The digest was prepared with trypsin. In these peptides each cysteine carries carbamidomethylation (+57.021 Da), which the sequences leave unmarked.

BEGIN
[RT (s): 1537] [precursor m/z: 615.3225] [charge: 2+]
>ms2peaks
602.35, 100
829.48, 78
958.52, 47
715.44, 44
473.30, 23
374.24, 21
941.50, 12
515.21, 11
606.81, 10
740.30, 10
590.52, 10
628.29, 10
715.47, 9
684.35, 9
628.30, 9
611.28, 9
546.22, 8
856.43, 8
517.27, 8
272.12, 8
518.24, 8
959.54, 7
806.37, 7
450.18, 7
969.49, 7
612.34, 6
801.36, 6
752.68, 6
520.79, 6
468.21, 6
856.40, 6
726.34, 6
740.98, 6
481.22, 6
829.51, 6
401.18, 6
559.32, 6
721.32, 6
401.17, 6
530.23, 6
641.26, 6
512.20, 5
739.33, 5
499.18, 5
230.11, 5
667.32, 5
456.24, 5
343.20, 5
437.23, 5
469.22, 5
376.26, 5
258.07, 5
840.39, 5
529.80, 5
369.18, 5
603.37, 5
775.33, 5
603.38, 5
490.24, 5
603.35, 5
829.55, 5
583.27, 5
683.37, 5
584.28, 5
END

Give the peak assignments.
{"y3 +VQK": 374.24, "y4 +V": 473.30, "y5 +E": 602.35, "y6 +I": 715.44, "y7 +N": 829.48, "y8 +E": 958.52, "b4": 401.17, "b5 +N": 515.21, "b6 +I": 628.30, "b8 +EV": 856.40, "y8-17": 941.50, "b6-17": 611.28, "b7-18": 739.33, "b7-17": 740.30, "precursor-17(2+)": 606.81, "internal VENI": 456.24}

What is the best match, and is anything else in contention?
GDVENIEVVQK (near certain, 99%)

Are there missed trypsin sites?
No.

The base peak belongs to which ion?
m/z 602.35 is y5: the last 5 residues (EVVQK), charge 1+.